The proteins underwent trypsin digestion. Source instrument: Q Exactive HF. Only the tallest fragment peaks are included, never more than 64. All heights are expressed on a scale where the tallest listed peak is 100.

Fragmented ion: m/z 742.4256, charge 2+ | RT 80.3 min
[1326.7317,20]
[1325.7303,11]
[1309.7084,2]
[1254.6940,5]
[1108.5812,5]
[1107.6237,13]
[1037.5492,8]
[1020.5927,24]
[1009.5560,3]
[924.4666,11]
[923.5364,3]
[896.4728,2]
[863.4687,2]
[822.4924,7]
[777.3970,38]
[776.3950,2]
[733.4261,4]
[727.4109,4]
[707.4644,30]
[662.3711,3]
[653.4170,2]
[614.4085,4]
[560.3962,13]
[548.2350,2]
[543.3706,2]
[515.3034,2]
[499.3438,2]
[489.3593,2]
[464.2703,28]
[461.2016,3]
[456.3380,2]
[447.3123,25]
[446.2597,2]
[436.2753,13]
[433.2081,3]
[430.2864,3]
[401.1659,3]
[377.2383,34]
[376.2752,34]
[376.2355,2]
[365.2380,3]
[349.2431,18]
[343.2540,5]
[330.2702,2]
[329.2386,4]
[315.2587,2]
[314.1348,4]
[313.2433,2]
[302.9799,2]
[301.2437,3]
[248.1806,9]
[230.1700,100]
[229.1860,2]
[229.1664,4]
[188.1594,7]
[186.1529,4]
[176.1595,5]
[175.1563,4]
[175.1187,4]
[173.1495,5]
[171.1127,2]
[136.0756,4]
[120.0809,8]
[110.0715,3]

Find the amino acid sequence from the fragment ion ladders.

Neutral mass 1482.837 Da (precursor m/z 742.4256, 2+).

In the y series, reading runs from the C-terminus and begins at water plus a proton (19.018):
y1 376.2752: +357.2574 = K(+229.16)
y2 447.3123: +71.0371 = A
y3 560.3962: +113.0839 = L/I
y4 707.4644: +147.0682 = F
y5 822.4924: +115.0280 = D
y6 923.5364: +101.0440 = T
y7 1020.5927: +97.0563 = P
y8 1107.6237: +87.0310 = S
MH+ exceeds the last y ion by 376.22, corresponding to F with the terminal +229.16

Here is the b series, read from the N-terminus and starting from a proton (1.007):
b1 377.2383: +376.2310 = F with the terminal +229.16
b2 464.2703: +87.0320 = S
b4 662.3711: +198.1008 = possibly P + T
b5 777.3970: +115.0259 = D
b6 924.4666: +147.0696 = F
b7 1037.5492: +113.0826 = L/I
b8 1108.5812: +71.0320 = A
Subtracting water and the last b ion from MH+: 357.25 = K(+229.16)

Assigned peptide (tmt)-FSPTDFLAK(tmt), theoretical mass 1482.849 Da. Telling L from I takes more than these masses.

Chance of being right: 99%
Peak assignments:
120.0809 immonium F
230.1700 intact tag
314.1348 int. PTD
349.2431 a1
376.2752 y1
377.2383 b1
401.1659 int. SPTD
430.2864 y2-NH3
436.2753 a2
446.2597 b2-H2O
447.3123 y2
461.2016 int. PTDF
464.2703 b2
543.3706 y3-NH3
560.3962 y3
662.3711 b4
707.4644 y4
733.4261 precursor-H2O^2
777.3970 b5
822.4924 y5
896.4728 a6
923.5364 y6
924.4666 b6
1009.5560 a7
1020.5927 y7
1037.5492 b7
1107.6237 y8
1108.5812 b8